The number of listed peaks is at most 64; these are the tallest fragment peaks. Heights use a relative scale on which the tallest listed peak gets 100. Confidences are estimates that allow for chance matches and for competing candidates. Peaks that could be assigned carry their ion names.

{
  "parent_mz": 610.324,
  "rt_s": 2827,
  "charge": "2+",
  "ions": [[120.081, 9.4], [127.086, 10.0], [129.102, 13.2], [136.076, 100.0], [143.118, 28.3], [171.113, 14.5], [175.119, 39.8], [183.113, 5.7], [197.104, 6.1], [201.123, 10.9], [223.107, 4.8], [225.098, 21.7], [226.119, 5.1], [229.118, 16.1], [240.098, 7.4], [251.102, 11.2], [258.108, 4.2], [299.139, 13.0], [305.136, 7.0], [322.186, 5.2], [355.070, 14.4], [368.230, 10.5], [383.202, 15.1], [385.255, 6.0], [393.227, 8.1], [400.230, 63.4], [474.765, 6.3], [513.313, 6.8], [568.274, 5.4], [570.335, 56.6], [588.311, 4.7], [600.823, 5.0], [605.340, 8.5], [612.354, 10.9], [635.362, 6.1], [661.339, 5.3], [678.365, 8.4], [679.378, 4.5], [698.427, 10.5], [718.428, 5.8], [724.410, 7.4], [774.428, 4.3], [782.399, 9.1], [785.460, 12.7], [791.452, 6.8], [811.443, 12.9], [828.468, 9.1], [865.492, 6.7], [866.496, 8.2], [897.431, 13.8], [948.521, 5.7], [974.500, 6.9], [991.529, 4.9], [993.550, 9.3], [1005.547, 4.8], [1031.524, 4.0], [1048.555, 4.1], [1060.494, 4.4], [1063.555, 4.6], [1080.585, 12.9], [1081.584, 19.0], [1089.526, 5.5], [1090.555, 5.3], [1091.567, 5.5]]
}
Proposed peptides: no reliable match
Observed mass: 1218.633 Da

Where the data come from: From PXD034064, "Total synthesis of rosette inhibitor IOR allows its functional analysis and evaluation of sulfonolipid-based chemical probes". Digestion of the proteins employed trypsin.